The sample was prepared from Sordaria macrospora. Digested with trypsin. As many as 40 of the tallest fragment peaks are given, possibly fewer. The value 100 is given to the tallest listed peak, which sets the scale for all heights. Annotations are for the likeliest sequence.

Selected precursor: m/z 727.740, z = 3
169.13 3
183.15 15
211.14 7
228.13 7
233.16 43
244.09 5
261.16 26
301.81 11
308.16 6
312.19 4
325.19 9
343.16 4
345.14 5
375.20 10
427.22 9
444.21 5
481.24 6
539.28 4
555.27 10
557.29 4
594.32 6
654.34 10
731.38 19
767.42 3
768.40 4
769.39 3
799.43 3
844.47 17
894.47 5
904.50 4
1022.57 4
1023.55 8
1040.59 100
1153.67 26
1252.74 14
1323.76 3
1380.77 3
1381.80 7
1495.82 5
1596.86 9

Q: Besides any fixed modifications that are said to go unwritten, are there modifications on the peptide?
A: No, none.

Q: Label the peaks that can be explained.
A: y4 = 481.24; y5 +L = 594.32; y6 +H = 731.38; y7 +L = 844.47; y9 +PV = 1040.59; y10 +L = 1153.67; y11 +V = 1252.74; y12 +A = 1323.76; y13 +G = 1380.77; y14 +D = 1495.82; y15 +T = 1596.86; b2 +FL = 261.16; b3 +N = 375.20; y9-17 = 1023.55; a2 = 233.16; PI-28 internal = 183.15; PI internal = 211.14; LN internal = 228.13; DGA internal = 244.09; PIT internal = 312.19; LNP internal = 325.19; DGAV internal = 343.16; TDGA internal = 345.14; PITD internal = 427.22; PITDGA internal = 555.27

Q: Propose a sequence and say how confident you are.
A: FLNPITDGAVLPVLHLNGYK [0.99]

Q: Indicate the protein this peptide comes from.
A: Phosphoketolase (SMACR_06396, A0A8S8ZI62), residues 209 to 228.

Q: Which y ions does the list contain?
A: y4, y5, y6, y7, y9, y10, y11, y12, y13, y14 and y15.

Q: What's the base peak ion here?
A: mz=1040.59; ion=y9; description=the last 9 residues (PVLHLNGYK), charge 1+